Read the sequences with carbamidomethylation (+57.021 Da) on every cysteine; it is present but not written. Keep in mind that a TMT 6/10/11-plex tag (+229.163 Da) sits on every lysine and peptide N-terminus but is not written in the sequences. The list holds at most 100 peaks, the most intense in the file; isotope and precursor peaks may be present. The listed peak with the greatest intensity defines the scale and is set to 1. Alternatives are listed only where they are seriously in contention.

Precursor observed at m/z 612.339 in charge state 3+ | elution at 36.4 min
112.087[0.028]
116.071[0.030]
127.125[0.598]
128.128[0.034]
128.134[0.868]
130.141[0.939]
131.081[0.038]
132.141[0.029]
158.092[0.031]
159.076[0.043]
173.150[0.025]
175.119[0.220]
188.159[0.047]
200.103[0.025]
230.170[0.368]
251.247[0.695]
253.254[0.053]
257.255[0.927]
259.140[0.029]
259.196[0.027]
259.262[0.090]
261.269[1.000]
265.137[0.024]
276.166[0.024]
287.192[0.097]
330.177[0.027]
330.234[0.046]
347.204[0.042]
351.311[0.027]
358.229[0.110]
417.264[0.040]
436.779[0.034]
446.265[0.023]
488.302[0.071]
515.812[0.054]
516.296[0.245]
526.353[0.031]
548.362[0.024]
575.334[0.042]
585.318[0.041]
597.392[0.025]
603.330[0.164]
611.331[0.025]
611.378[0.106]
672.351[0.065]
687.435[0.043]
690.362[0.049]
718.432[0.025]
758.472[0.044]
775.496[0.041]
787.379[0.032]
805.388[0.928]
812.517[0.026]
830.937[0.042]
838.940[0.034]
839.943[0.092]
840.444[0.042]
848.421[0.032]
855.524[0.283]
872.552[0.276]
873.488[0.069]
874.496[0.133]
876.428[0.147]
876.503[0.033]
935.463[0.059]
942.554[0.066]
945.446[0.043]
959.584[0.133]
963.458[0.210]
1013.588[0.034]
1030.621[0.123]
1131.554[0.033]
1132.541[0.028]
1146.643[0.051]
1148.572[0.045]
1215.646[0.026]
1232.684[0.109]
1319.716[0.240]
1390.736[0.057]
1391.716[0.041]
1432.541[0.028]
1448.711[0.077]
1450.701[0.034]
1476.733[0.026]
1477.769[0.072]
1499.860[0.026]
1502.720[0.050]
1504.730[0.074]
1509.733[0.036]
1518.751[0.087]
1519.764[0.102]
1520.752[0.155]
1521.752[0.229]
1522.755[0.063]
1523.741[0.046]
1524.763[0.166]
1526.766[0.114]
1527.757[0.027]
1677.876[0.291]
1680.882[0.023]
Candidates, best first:
1. GASASSDASPAKATR, confident
Molecular formula: C70[13C]8H133N21[15N]2O27
Intensity explained: 57%
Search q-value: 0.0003
Organism: Mytilus galloprovincialis
Measured neutral mass: 1833.995 Da
Peak annotations:
ion	m/z
immonium R-NH3	112.087
tag reporter	127.125
tag reporter	128.128
tag reporter	128.134
tag reporter	130.141
internal AS-CO	131.081
y1-NH3	158.092
internal AS	159.076
y1	175.119
cleaved tag	230.170
y2-NH3	259.140
a1	259.196
y2	276.166
b1	287.192
y3-NH3	330.177
a2	330.234
y3	347.204
b2	358.229
a3	417.264
y6^2+	436.779
a4	488.302
y8^2+	515.812
b4	516.296
internal PAK	526.353
a5	575.334
b5-H2O	585.318
internal PAKA	597.392
b5	603.330
b6-H2O	672.351
y4-NH3	687.435
b6	690.362
y5-NH3	758.472
y5	775.496
b7-H2O	787.379
b7	805.388
y6-NH3	855.524
y6	872.552
b8	876.428
a9	935.463
y7-NH3	942.554
b9-H2O	945.446
y7	959.584
b9	963.458
y8-NH3	1013.588
y8	1030.621
b11	1131.554
y10-NH3	1215.646
y10	1232.684
y11	1319.716
y12	1390.736
y13	1477.769

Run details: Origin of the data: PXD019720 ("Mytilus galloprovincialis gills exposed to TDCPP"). The sample was obtained from Mytilus galloprovincialis. The protein sample was treated with trypsin for digestion. MS used: LTQ Orbitrap Elite.